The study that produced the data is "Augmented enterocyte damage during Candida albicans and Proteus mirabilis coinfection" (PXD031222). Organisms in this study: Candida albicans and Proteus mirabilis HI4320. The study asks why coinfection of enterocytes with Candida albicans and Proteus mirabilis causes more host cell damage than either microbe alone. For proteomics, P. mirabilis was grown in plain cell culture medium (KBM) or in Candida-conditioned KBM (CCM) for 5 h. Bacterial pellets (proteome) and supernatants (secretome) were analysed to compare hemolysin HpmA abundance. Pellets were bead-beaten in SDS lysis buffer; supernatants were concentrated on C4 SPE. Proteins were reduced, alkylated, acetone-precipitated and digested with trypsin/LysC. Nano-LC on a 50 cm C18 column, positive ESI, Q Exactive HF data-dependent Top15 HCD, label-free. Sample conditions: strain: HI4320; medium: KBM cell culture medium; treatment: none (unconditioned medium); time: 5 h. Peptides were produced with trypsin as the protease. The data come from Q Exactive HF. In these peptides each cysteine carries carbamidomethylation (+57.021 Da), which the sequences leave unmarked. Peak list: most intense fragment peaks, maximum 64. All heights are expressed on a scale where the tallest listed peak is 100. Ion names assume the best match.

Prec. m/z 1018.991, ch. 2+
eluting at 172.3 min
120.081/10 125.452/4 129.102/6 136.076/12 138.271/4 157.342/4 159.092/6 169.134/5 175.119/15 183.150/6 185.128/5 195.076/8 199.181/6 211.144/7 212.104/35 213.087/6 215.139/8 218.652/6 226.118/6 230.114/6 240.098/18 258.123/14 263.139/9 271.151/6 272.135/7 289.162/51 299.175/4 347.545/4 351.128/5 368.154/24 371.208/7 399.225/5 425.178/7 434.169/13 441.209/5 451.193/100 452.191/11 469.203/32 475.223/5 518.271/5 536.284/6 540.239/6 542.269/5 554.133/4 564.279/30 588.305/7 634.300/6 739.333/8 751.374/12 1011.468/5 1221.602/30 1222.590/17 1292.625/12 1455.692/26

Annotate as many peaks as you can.
136.076: Imm-Y, 175.119: y1, 183.150: internal PL-CO, 185.128: internal IA, 211.144: internal PL, 212.104: a2, 215.139: internal TI, 230.114: internal QT, 240.098: b2, 271.151: y2-H2O, 272.135: y2-NH3, 289.162: y2, 351.128: b3-NH3, 368.154: b3, 441.209: a4, 451.193: b4-H2O, 469.203: b4, 475.223: y4, 564.279: b5-H2O, 588.305: y5, 751.374: y6, 1011.468: y8, 1221.602: y10, 1292.625: y11, 1455.692: y12

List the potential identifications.
[Gln->pyro-Glu]-QQQTIYAPLMEYIADNR
Certainty: 0.99

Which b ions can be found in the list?
b2, b3 and b4.

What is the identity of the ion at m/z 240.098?
For m/z 240.098, the assignment is b2: the first 2 residues (QQ), charge 1+.

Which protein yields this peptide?
Morphoprotein (PMI3660, B4EXL0, Proteus mirabilis), residues 45 to 61.

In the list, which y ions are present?
y1, y2, y4, y5, y6, y8, y10, y11 and y12.